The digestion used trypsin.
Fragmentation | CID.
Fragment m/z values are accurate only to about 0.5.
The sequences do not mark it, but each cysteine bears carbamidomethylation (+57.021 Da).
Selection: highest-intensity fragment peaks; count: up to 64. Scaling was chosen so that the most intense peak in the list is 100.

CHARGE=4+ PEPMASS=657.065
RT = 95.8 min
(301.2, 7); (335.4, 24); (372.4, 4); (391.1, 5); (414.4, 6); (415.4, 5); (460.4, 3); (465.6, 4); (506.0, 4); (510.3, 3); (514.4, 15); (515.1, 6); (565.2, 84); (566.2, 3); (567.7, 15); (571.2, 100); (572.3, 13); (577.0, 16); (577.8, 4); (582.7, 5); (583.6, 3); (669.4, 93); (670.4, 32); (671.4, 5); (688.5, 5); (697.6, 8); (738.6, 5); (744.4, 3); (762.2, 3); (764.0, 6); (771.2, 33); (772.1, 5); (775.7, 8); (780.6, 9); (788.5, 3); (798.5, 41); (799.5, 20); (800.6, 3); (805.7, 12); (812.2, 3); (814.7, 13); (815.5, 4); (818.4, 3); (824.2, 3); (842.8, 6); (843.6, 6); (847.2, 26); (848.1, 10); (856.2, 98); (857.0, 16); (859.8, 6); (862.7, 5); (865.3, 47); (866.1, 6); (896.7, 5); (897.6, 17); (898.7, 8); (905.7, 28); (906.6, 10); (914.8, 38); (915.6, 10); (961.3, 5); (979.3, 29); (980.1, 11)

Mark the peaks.
| m/z | ion |
|---|---|
| 372.4 | y(4) |
| 669.4 | y(7) |
| 335.4 | y(7)^2 |
| 798.5 | y(8) |
| 897.6 | y(9) |
| 856.2 | y(16)^2 |
| 571.2 | y(16)^3 |
| 697.6 | b(11)^2 |
| 771.2 | b(12)^2 |
| 514.4 | b(12)^3 |
| 814.7 | b(13)^2 |
| 865.3 | b(14)^2 |
| 577.0 | b(14)^3 |
| 914.8 | b(15)^2 |
| 979.3 | b(16)^2 |
| 780.6 | y(8)-18 |
| 847.2 | y(16)-18^2 |
| 805.7 | b(13)-18^2 |
| 905.7 | b(15)-18^2 |
| 670.4 | y(7)+i |
| 898.7 | y(9)+i |

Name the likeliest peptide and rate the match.
HYHFNDTLHLDM(ox)STVEPSLAGPK
Reliability: very high
Not ruled out: none close

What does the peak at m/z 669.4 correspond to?
m/z 669.4 corresponds to y(7), i.e. the last 7 residues (PSLAGPK), charge 1+.

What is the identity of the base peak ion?
The peak at m/z 571.2 is the ion y(16)^3, which here means the last 16 residues (LHLDMSTVEPSLAGPK), charge 3+.

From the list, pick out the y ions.
y4, y7, y8, y9 and y16.